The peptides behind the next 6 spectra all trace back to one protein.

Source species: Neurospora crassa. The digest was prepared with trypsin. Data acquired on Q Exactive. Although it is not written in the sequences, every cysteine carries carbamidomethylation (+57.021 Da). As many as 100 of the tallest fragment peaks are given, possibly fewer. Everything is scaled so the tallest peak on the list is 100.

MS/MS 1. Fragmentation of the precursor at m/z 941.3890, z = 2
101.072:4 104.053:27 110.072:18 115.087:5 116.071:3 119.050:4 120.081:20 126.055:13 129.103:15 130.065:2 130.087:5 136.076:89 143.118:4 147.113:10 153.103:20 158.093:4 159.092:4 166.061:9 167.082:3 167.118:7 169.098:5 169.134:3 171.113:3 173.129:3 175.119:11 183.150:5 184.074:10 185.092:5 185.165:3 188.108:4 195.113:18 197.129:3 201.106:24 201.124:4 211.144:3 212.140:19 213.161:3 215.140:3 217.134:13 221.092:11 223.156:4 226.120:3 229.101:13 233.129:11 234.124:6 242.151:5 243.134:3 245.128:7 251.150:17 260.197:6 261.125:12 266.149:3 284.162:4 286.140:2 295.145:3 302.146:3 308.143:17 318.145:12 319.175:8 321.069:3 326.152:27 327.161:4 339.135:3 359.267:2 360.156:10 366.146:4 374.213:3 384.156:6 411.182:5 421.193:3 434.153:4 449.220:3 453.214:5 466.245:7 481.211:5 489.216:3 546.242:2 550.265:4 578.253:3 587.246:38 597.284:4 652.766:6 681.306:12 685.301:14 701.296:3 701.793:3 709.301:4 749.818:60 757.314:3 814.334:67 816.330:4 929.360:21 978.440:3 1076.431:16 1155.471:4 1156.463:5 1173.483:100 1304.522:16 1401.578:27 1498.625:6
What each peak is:
y1 +R	175.12
y3 +GS	319.18
y4 +F	466.25
y5 +M	597.28
y6 +C	757.31
y7 +G	814.33
y8 +D	929.36
y9 +F	1076.43
y10 +P	1173.48
y10^2	587.25
y11 +M	1304.52
y11^2	652.77
y12 +P	1401.58
y12^2	701.30
y13 +P	1498.63
y13^2	749.82
b2 +YG	221.09
b3 +Y	384.16
b4 +P	481.21
b6 +PM	709.30
y1-NH3	158.09
y2-NH3	245.13
y3-NH3	302.15
y4-NH3	449.22
y10-H2O	1155.47
y10-NH3	1156.46
b3-H2O	366.15
a4	453.21
a6	681.31
internal PP-CO	167.12
internal PP	195.11
internal PM-CO	201.11
internal PM	229.10
internal YP-CO	233.13
internal YP	261.13
internal GYP	318.15
internal PPM	326.15
internal PFD	360.16
internal YPPM	489.22
internal PPMPFD	685.30
immonium M	104.05
immonium F	120.08
immonium Y	136.08
y12^2 13C	701.79
Proposed sequence: YGYPPMPFDGCMFGSR [almost certain, 99%]

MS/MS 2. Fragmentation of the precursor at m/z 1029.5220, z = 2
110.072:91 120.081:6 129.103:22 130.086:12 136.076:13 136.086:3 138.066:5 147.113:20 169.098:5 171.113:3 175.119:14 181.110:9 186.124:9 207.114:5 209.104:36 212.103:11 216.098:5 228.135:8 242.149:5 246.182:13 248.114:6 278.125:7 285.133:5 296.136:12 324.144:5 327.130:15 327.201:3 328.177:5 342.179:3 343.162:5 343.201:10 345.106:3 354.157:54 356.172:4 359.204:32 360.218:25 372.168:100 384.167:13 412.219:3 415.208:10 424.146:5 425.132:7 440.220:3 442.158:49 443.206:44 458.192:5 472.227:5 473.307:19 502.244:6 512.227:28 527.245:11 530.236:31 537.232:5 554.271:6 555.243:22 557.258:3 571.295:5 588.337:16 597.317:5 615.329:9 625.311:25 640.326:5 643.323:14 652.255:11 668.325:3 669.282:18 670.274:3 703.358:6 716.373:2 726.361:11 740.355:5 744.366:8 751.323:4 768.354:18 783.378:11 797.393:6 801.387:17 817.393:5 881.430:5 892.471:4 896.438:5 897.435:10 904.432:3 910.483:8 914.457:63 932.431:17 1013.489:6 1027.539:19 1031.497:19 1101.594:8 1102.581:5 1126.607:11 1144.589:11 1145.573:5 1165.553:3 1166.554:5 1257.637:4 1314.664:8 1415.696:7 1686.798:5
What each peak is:
y1 +K	147.11
y2 +V	246.18
y3 +N	360.22
y4 +I	473.31
y5 +D	588.34
y6 +D	703.36
y7 +N	817.39
y8 +P	914.46
y9 +L	1027.54
y10 +V	1126.61
y11 +M	1257.64
y12 +G	1314.66
y13 +T	1415.70
b3 +SFH	372.17
b4 +A	443.21
b5 +S	530.24
b6 +L	643.32
b7 +T	744.37
b8 +G	801.39
b9 +M	932.43
b10 +V	1031.50
b11 +L	1144.59
y1-H2O	129.10
y1-NH3	130.09
y3-NH3	343.20
y8-H2O	896.44
y8-NH3	897.44
b3-H2O	354.16
b5-H2O	512.23
b6-H2O	625.31
b7-H2O	726.36
b8-H2O	783.38
b10-H2O	1013.49
a2	207.11
a4	415.21
a5	502.24
a7	716.37
a9	904.43
internal HA-CO	181.11
internal HA	209.10
internal PN	212.10
internal IN	228.14
internal HAS-H2O	278.13
internal FH	285.13
internal HAS	296.14
internal PND	327.13
internal INV	327.20
internal DIN	343.16
internal NDD	345.11
internal FHA	356.17
internal PNDD	442.16
internal PNDDI	555.24
internal PNDDIN	669.28
immonium H	110.07
immonium F	120.08
Proposed sequence: SFHASLTGMVLPNDDINVK [almost certain, 99%]

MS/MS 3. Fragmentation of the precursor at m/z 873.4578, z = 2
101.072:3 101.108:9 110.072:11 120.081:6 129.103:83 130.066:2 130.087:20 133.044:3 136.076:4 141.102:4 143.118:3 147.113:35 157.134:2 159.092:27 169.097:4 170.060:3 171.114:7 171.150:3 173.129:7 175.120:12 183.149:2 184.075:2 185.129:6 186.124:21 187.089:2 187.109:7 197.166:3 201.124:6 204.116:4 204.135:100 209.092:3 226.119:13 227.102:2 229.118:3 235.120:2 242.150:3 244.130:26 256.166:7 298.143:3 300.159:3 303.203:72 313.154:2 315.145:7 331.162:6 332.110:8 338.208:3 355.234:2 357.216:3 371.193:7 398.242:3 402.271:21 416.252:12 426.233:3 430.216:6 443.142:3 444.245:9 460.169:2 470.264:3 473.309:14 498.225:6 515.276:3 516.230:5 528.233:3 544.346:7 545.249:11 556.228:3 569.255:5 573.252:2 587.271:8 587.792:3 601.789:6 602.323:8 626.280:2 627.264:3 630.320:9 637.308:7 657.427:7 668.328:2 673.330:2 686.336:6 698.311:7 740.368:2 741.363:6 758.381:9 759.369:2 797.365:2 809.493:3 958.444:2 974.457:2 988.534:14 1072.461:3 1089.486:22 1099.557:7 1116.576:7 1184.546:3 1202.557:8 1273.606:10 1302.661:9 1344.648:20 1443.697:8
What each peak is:
y1 +K	147.11
y2 +G	204.14
y3 +V	303.20
y4 +V	402.27
y5 +A	473.31
y6 +A	544.35
y7 +L	657.43
y10 +SED	988.53
y12 +WQ	1302.66
b2 +KD	244.13
b3 +S	331.16
b4 +L	444.25
b5 +W	630.32
b6 +Q	758.38
b8 +SE	974.46
b9 +D	1089.49
b9^2	545.25
b10 +L	1202.56
b10^2	601.79
b11 +A	1273.61
b11^2	637.31
b12 +A	1344.65
b13 +V	1443.70
y1-H2O	129.10
y1-NH3	130.09
y2-H2O	186.12
y2-NH3	187.11
y11-NH3	1099.56
b2-H2O	226.12
b2-NH3	227.10
b3-H2O	313.15
b4-H2O	426.23
b6-H2O	740.37
b6-NH3	741.36
b9-NH3	1072.46
b10-H2O	1184.55
a1	101.11
a4	416.25
internal AV-CO	143.12
internal LA-CO	157.13
internal AV	171.11
internal SL-CO	173.13
internal LA	185.13
internal SL	201.12
internal DL	229.12
internal AAV	242.15
internal LAA	256.17
internal WQ	315.15
internal SED	332.11
internal LAAV	355.23
internal DLAA	371.19
internal QSED	460.17
immonium Q	101.07
immonium W	159.09
Proposed sequence: KDSLWQSEDLAAVVGK [almost certain, 99%]

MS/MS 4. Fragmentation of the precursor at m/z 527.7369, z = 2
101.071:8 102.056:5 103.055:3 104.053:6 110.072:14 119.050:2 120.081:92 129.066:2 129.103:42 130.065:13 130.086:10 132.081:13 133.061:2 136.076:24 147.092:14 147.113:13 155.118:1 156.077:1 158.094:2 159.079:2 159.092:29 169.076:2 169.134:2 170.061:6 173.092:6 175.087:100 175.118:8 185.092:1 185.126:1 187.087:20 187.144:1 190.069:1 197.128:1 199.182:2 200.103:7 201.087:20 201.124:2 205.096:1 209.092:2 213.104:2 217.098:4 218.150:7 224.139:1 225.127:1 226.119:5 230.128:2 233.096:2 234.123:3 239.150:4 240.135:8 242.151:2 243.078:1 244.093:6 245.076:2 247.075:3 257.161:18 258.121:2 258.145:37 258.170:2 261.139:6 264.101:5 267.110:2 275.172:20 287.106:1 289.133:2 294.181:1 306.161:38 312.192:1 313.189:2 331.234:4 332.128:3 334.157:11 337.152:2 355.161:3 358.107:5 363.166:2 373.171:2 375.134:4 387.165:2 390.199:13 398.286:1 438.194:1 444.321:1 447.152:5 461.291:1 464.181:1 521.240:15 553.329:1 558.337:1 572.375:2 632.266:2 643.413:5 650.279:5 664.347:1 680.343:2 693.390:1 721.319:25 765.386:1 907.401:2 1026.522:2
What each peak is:
y1 +K	147.11
y2 +Q	275.17
y3 +D	390.20
y4 +M	521.24
y5 +E	650.28
y6 +A	721.32
y7 +W	907.40
b2 +FW	334.16
y1-H2O	129.10
y1-NH3	130.09
y2-H2O	257.16
y2-NH3	258.15
y3-NH3	373.17
y5-H2O	632.27
a2	306.16
internal AEM	332.13
internal MDQ	375.13
internal WAE	387.17
internal AEMD	447.15
immonium Q	101.07
immonium E	102.06
immonium M	104.05
immonium F	120.08
immonium W	159.09
Proposed sequence: FWAEMDQK [almost certain, 99%]

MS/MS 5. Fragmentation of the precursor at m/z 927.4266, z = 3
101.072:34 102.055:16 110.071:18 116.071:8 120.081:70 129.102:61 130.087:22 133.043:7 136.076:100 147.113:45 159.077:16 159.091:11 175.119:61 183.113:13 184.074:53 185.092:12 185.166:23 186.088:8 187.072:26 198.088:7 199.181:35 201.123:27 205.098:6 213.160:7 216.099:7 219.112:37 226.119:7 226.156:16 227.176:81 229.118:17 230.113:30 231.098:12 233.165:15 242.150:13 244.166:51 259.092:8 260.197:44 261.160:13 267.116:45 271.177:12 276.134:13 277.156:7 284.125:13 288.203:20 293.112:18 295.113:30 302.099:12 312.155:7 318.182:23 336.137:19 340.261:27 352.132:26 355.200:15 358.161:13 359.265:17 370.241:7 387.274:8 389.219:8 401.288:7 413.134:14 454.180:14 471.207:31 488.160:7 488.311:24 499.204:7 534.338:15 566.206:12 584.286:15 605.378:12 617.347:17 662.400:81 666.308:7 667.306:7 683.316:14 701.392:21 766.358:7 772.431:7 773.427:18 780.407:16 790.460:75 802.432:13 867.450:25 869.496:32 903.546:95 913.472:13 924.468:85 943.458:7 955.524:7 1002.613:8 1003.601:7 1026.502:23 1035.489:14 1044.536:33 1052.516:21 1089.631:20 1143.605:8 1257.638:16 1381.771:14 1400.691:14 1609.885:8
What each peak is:
y1 +K	147.11
y2 +L	260.20
y3 +V	359.27
y4 +E	488.31
y5 +E	617.35
y6 +Y	780.41
y7 +S	867.45
y8 +G	924.47
y9 +Q	1052.52
b2 +YM	295.11
b3 +G	352.13
b4 +F	499.20
b6 +IA	683.32
y1-H2O	129.10
y1-NH3	130.09
y9-NH3	1035.49
b7-H2O	766.36
a2	267.12
a4	471.21
internal GED	302.10
internal GFI	318.18
internal MGF	336.14
internal EEV	358.16
internal GFIA	389.22
immonium Q	101.07
immonium E	102.06
immonium F	120.08
immonium Y	136.08
Proposed sequence: YMGFIATEVTQGEDDAQGSYEEVLK [almost certain, 99%]

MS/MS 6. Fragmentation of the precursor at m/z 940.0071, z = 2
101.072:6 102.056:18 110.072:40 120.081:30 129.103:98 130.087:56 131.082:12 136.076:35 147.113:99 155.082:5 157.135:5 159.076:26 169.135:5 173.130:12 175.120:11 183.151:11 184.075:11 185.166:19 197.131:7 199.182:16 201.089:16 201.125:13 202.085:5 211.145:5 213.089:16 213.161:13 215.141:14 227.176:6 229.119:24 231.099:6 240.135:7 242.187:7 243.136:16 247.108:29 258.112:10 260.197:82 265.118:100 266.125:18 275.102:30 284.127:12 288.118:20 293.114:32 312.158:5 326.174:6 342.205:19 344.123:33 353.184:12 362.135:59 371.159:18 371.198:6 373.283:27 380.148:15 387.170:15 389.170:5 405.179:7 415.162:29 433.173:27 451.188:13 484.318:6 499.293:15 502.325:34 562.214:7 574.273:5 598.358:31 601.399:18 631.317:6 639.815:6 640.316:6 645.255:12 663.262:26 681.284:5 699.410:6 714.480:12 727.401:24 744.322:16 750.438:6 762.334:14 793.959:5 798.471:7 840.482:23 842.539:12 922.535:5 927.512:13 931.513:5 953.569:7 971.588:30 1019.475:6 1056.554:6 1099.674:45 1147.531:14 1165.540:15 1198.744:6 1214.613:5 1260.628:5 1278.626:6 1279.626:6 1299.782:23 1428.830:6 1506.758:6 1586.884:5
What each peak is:
y1 +K	147.11
y2 +I	260.20
y3 +I	373.28
y4 +E	502.33
y5 +V	601.40
y6 +L	714.48
y7 +Q	842.54
y8 +E	971.59
y9 +K	1099.67
y10 +V	1198.74
y11 +T	1299.78
y12 +E	1428.83
y13^2 +A	750.44
y14 +S	1586.88
y14^2	793.96
b2 +EY	293.11
b3 +S	380.15
b4 +A	451.19
b6 +ET	681.28
b10	1165.54
b11 +L	1278.63
b11^2	639.82
b13 +VE	1506.76
y1-H2O	129.10
y1-NH3	130.09
y2-H2O	242.19
y4-H2O	484.32
y8-H2O	953.57
b2-H2O	275.10
b3-H2O	362.14
b4-H2O	433.17
b5-H2O	562.21
b6-H2O	663.26
b7-H2O	762.33
b9-H2O	1019.48
b10-H2O	1147.53
b10-H2O^2	574.27
b11-H2O	1260.63
a1	102.06
a2	265.12
internal SA-CO	131.08
internal SA	159.08
internal TV-CO	173.13
internal LV-CO	185.17
internal II-CO	199.18
internal AE	201.09
internal TV	201.13
internal ET-H2O	213.09
internal LV	213.16
internal EI-CO	215.14
internal II	227.18
internal VE	229.12
internal ET	231.10
internal EI	243.14
internal SAE	288.12
internal LVE	342.21
internal SAET	389.17
immonium Q	101.07
immonium Y	136.08
b11^2 13C	640.32
b11 13C	1279.63
Proposed sequence: EYSAETVKEQLVEIIK [almost certain, 99%]

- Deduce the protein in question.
  Fatty acid synthase subunit beta (cel-2, V5IMJ4).